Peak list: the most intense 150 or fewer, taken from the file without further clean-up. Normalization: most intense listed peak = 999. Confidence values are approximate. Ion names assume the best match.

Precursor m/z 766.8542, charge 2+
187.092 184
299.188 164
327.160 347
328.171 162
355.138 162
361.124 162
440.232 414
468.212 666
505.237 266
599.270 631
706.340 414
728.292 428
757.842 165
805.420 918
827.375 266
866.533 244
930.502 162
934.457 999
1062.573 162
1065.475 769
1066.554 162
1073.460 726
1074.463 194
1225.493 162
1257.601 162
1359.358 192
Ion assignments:
y6 706.340
y7 +V 805.420
y8 +E 934.457
y9 +M 1065.475
b3 +[Gln->pyro-Glu]-QGW 355.138
b5 +LM 599.270
b7 +EV 827.375
precursor-H2O²⁺ 757.842
Putative peptide: [Gln->pyro-Glu]-QGWLMEVTDSLDR
How sure: 90%
Modified residues: cyclisation to pyroglutamate on the N-terminus; Formula: C66H101N17O23S; Monoisotopic mass: 1531.6977 Da; Share of listed intensity explained: 47%; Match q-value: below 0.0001; Source protein: Urocanate hydratase (Uroc1, Q8VC12); Neutral mass: 1531.694 Da

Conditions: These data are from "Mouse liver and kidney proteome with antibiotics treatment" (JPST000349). Organism of origin: Mus musculus. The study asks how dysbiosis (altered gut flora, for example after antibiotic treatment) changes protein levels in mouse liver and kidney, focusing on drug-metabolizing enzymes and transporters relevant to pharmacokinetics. Liver and kidney membrane fractions (crude and plasma membrane), digested and analysed on a TripleTOF 5600 in information-dependent acquisition mode. Digestion enzyme: trypsin. Spectra were acquired on TripleTOF 5600.